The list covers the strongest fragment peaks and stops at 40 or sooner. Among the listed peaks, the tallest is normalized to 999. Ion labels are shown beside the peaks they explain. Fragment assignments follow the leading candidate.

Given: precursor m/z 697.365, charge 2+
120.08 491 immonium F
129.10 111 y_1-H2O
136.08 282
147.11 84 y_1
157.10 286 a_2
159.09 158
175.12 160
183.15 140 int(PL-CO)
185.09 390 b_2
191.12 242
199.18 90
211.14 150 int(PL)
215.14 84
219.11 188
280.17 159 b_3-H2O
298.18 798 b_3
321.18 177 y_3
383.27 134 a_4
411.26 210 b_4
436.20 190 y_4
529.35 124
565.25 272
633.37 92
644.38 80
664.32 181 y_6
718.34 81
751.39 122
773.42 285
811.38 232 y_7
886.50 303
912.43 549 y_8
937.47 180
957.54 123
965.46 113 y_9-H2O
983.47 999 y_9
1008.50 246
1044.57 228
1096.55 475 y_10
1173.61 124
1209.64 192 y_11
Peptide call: SPLLATFVEDSSK
Probability: 99%
Elemental formula: C62H100N14O22
Theoretical neutral mass: 1392.7137 Da
Bond coverage: 9 of 12
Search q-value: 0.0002
Taxon: Trypanosoma brucei
Neutral mass: 1392.715 Da

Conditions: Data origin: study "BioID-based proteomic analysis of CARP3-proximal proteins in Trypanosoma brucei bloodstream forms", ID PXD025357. Organism of origin: Trypanosoma brucei. Conditions of this sample: material: cells; time: bloodstream form. Digestion enzyme: trypsin. Mass spectrometer used: Q Exactive. Charge deconvolution was applied to those fragments whose charge was readable.